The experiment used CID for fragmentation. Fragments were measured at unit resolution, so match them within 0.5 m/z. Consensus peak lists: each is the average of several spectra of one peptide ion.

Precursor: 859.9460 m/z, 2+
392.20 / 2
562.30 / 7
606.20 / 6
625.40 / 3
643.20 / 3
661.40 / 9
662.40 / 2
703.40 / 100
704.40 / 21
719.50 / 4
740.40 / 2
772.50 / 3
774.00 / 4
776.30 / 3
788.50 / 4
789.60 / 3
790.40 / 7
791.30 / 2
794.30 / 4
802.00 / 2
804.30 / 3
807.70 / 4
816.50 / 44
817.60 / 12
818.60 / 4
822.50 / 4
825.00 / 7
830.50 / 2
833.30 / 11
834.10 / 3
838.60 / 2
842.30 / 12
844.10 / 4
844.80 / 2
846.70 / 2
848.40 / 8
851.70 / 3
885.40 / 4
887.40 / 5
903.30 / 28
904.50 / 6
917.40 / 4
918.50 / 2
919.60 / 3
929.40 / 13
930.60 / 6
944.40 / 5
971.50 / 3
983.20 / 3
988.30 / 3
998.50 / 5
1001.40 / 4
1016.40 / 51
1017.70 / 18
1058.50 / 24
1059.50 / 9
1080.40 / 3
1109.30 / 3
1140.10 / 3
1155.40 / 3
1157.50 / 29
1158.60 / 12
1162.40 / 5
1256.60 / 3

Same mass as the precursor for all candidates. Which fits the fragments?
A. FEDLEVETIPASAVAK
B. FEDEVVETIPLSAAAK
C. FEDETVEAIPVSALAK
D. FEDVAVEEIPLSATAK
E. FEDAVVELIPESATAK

E
Compare the matched b and y ions: 2 for A, 3 for B, 2 for C, 8 for D and 13 for E.

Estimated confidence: near certain, 99%
Marked peaks: 703.40 y7+, 1016.40 b9+, 816.50 y8+, 1157.50 y11+, 903.30 b8+, 1058.50 y10+, 704.40 y7+ 13C, 929.40 y9+, 817.60 y8+ 13C, 1158.60 y11+ 13C, 1059.50 y10+ 13C, 661.40 b6+, 562.30 b5+, 790.40 b7+, 606.20 y6+, 930.60 y9+ 13C, 998.50 b9-H2O+, 885.40 b8-H2O+, 1256.60 y12+, 643.20 b6-H2O+, 392.20 b3+, 662.40 b6+ 13C, 791.30 b7+ 13C